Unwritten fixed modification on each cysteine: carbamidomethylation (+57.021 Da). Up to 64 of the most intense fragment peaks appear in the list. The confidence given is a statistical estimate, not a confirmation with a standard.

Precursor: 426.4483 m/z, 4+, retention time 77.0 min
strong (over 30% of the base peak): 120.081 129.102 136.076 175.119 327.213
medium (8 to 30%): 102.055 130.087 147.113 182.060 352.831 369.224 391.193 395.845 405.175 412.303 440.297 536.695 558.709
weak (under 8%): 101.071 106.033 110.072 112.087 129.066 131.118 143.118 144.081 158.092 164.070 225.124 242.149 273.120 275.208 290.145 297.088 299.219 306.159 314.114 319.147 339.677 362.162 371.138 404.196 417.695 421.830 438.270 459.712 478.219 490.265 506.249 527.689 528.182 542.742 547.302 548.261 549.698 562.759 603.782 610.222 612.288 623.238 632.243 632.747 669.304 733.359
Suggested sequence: RIGIFSENEEVTDR + a calcium ion in place of two protons (+37.947 Da) (site open)
Posterior probability: 0.90
Precursor neutral mass: 1701.764 Da
Peak assignments:
y1 175.119
y2 290.145
y3 391.193
y4 490.265
y9 2+ 558.709
y10 2+ 632.243
b3 327.213
b4 440.297
b8 2+ 478.219
b9 2+ 542.742
y1-NH3 158.092
y2-NH3 273.120
y9-H2O 2+ 549.698
y10-H2O 2+ 623.238
a3 299.219
a4 412.303
E immonium 102.055
R-NH3 immonium 112.087
F immonium 120.081
y10 2+ isotope 632.747

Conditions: Source organism: Mus musculus. Conditions of this sample: genotype: wild type; material: skeletal muscle; extract: integral membrane fraction (carbonate-extracted); time: adult. The protein sample was treated with trypsin for digestion.